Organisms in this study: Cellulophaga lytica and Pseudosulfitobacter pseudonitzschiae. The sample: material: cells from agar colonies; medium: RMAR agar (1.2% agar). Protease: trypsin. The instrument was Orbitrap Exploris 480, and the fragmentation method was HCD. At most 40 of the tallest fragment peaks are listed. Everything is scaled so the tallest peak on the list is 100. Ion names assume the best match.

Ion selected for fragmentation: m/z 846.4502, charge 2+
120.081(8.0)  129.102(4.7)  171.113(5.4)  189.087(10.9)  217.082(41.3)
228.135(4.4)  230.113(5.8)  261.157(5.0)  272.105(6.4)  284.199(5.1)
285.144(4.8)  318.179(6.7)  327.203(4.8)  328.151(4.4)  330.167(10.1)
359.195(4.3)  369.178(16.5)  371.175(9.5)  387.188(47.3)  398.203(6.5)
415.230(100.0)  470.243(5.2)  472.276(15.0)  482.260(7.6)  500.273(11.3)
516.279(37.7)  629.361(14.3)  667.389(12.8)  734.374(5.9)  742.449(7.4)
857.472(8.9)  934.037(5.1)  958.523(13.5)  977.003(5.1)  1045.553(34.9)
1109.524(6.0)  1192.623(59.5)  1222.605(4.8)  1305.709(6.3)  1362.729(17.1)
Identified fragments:
261.157	y2 +NK
318.179	y3 +G
415.230	y4 +P
516.279	y5 +T
629.361	y6 +I
742.449	y7 +I
857.472	y8 +D
958.523	y9 +T
1045.553	y10 +S
1192.623	y11 +F
1305.709	y12 +I
1362.729	y13 +G
217.082	b2 +SE
330.167	b3 +I
387.188	b4 +G
500.273	b5 +I
734.374	b7 +FS
129.102	y1-H2O
398.203	y4-NH3
369.178	b4-H2O
482.260	b5-H2O
189.087	a2
359.195	a4
472.276	a5
171.113	int IG
284.199	int IGI
120.081	Imm-F
Proposed peptide: SEIGIFSTDIITPGNK (firm)
Mass error: +4.8 ppm | Matched intensity: 87% | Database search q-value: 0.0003 | From protein: MscS Mechanosensitive ion channel (Celly_0350, F0RHS6) | Protein positions: 142-157 | Taxon: Cellulophaga lytica | Termini: one end was not made by the enzyme